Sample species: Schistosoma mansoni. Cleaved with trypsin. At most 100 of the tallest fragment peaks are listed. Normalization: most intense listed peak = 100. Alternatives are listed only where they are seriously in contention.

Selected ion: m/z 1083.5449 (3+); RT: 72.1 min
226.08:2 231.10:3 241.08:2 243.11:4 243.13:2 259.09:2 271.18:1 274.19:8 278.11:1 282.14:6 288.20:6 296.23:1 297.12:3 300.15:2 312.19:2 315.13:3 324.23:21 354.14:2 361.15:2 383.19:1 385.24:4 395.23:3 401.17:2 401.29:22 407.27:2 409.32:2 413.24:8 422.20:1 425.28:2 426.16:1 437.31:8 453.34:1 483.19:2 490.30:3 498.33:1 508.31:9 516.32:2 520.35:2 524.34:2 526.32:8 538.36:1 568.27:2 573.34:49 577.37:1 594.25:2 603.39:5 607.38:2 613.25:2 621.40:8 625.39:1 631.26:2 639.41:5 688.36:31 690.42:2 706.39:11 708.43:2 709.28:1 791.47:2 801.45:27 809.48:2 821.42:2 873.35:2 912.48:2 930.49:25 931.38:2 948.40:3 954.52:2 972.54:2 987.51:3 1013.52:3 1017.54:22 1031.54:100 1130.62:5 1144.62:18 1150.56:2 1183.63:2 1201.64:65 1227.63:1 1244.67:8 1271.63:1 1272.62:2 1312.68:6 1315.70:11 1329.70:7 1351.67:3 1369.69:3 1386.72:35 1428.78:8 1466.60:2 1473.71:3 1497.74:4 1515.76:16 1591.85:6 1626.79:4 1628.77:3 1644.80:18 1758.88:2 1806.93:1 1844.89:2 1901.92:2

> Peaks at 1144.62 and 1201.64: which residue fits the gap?
The residue mass of glycine (G) is 57.02, which matches the gap of 57.02.

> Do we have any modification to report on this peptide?
None.

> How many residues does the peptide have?
Peptide length = 30 residues.

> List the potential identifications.
TTPIILSTYNQDGSIEEGQGITEIDGDILR, 0.99

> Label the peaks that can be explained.
TE internal 231.10; EE-H2O internal 241.08; NQ internal 243.11; IE internal 243.13; EE internal 259.09; y2-NH3+ 271.18; YN internal 278.11; b3-H2O+ 282.14; y2+ 288.20; EGQ-H2O internal 297.12; b3+ 300.15; TPI internal 312.19; EGQ internal 315.13; PII internal 324.23; a4+ 385.24; b4-H2O+ 395.23; IDGD internal 401.17; y3+ 401.29; b4+ 413.24; TPII internal 425.28; PIIL internal 437.31; a5+ 498.33; b5-H2O+ 508.31; y4+ 516.32; PIILS internal 524.34; b5+ 526.32; y5+ 573.34; b6-H2O+ 621.40; PIILST internal 625.39; b6+ 639.41; y6+ 688.36; b7-H2O+ 708.43; y7+ 801.45; b8-H2O+ 809.48; y8-H2O+ 912.48; y8+ 930.49; b9-H2O+ 972.54; y9-H2O+ 1013.52; y9+ 1031.54; y10+ 1144.62; y11-H2O+ 1183.63; y11+ 1201.64; y12-NH3+ 1312.68; y12+ 1329.70; y13-NH3+ 1369.69; y13+ 1386.72; b14-H2O+ 1473.71; y14-H2O+ 1497.74; y14+ 1515.76; y15-H2O+ 1626.79; y15+ 1644.80
Probably mixed in: GGVM[+15.9949]SQYLANLPVDGFIDVR [z=2] - y2+ 274.19; b4+ 361.15; y6+ 706.39; y7+ 821.42; y9+ 1017.54; y10+ 1130.62; b11+ 1150.56; y11+ 1244.67; y12+ 1315.70; y13+ 1428.78; y14+ 1591.85; y16+ 1806.93